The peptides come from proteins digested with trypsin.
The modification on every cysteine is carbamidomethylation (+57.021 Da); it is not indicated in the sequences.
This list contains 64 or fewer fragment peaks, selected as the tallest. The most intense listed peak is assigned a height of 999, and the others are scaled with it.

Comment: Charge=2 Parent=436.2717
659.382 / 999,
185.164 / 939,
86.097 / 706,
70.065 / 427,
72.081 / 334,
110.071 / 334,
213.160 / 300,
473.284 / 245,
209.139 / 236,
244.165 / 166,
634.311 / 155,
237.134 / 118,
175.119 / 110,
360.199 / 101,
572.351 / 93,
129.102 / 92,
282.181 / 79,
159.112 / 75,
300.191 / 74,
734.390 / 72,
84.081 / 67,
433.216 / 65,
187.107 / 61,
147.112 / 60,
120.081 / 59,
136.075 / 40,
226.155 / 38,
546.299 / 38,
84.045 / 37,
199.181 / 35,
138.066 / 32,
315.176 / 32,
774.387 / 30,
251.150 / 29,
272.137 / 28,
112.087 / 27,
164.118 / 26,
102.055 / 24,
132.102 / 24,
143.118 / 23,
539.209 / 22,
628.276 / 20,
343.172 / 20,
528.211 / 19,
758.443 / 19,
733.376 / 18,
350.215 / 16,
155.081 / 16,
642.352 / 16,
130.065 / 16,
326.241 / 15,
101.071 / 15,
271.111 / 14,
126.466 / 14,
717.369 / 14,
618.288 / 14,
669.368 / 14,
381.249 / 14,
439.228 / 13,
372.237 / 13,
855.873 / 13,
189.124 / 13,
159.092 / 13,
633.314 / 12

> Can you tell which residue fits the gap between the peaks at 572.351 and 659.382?
With a residue mass of 87.032, serine (S) matches the gap of 87.031.

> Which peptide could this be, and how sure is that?
#1 LVSVLANR (confidence 99%)

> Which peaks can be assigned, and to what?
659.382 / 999 y_6,
185.164 / 939 a_2,
86.097 / 706 imm(L/I),
70.065 / 427 ?,
72.081 / 334 imm(V),
110.071 / 334 ?,
213.160 / 300 b_2,
473.284 / 245 y_4,
209.139 / 236 ?,
244.165 / 166 ?,
634.311 / 155 ?,
237.134 / 118 ?,
175.119 / 110 y_1,
360.199 / 101 y_3,
572.351 / 93 y_5,
129.102 / 92 ?,
282.181 / 79 b_3-H2O,
159.112 / 75 internal VS-CO,
300.191 / 74 b_3,
734.390 / 72 ?,
84.081 / 67 ?,
433.216 / 65 ?,
187.107 / 61 internal VS,
147.112 / 60 ?,
120.081 / 59 ?,
136.075 / 40 ?,
226.155 / 38 ?,
546.299 / 38 ?,
84.045 / 37 ?,
199.181 / 35 ?,
138.066 / 32 ?,
315.176 / 32 ?,
774.387 / 30 ?,
251.150 / 29 ?,
272.137 / 28 y_2-NH3,
112.087 / 27 imm(R-NH3),
164.118 / 26 ?,
102.055 / 24 ?,
132.102 / 24 ?,
143.118 / 23 ?,
539.209 / 22 ?,
628.276 / 20 ?,
343.172 / 20 y_3-NH3,
528.211 / 19 ?,
758.443 / 19 ?,
733.376 / 18 ?,
350.215 / 16 ?,
155.081 / 16 ?,
642.352 / 16 y_6-NH3,
130.065 / 16 ?,
326.241 / 15 ?,
101.071 / 15 ?,
271.111 / 14 ?,
126.466 / 14 ?,
717.369 / 14 ?,
618.288 / 14 ?,
669.368 / 14 ?,
381.249 / 14 b_4-H2O,
439.228 / 13 ?,
372.237 / 13 ?,
855.873 / 13 ?,
189.124 / 13 ?,
159.092 / 13 ?,
633.314 / 12 ?

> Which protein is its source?
Trehalose-6-phosphate phosphatase (SMACR_07606, A0A8S9A197), residues 690 to 697.

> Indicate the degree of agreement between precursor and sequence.
The deviation from the calculated m/z of 436.2716 is +0.2 ppm.